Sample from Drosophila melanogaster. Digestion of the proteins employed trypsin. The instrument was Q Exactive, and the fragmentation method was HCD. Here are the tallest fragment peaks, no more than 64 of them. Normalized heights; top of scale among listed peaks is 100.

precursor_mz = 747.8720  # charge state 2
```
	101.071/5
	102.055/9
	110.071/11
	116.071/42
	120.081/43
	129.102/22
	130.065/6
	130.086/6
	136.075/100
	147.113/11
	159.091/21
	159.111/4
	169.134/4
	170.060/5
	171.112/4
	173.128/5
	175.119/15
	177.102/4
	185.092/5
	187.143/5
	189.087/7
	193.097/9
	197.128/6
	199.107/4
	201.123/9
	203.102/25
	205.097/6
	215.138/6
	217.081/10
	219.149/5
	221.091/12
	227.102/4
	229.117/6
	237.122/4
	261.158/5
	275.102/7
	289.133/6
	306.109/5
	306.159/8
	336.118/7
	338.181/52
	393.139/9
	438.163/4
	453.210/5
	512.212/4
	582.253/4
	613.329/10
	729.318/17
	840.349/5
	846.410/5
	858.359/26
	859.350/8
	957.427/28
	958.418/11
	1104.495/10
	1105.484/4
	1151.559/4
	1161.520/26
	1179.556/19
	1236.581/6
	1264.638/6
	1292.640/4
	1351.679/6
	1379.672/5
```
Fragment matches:
116.07	y1
203.10	y2
1179.56	b10
1292.64	b11
1379.67	b12
185.09	y2-H2O
306.16	a2
1151.56	a10
1264.64	a11
1351.68	a12
102.06	immonium E
120.08	immonium F
136.08	immonium Y
159.09	immonium W
Match: WFGGRPVYSELSP (0.30)